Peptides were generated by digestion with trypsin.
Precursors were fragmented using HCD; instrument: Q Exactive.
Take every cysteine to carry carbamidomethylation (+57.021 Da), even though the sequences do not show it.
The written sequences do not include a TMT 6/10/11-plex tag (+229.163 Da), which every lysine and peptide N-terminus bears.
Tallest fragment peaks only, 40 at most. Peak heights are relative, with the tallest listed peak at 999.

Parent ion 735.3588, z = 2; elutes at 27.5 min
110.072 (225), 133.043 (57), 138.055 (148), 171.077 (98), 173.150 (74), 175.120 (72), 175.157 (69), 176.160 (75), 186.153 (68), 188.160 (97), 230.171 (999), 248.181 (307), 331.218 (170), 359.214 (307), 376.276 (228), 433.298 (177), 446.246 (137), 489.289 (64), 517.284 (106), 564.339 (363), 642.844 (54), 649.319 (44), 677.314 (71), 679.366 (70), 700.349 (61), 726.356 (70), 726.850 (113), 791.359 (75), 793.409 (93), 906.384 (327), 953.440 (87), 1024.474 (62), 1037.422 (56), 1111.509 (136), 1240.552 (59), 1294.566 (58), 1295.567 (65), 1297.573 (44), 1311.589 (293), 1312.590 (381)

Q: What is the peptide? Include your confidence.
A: ESACNDMGK, almost certain, 99%

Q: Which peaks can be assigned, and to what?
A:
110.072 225 unassigned
133.043 57 imm. C(cam)
138.055 148 unassigned
171.077 98 unassigned
173.150 74 unassigned
175.120 72 unassigned
175.157 69 unassigned
176.160 75 unassigned
186.153 68 unassigned
188.160 97 unassigned
230.171 999 intact tag
248.181 307 unassigned
331.218 170 a1
359.214 307 b1
376.276 228 y1
433.298 177 y2
446.246 137 b2
489.289 64 a3
517.284 106 b3
564.339 363 y3
642.844 54 unassigned
649.319 44 a4
677.314 71 b4
679.366 70 y4
700.349 61 unassigned
726.356 70 precursor-H2O 2+
726.850 113 precursor-NH3 2+
791.359 75 b5
793.409 93 y5
906.384 327 b6
953.440 87 y6
1024.474 62 y7
1037.422 56 b7
1111.509 136 y8
1240.552 59 unassigned
1294.566 58 unassigned
1295.567 65 unassigned
1297.573 44 unassigned
1311.589 293 unassigned
1312.590 381 unassigned

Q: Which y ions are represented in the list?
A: y1, y2, y3, y4, y5, y6, y7 and y8.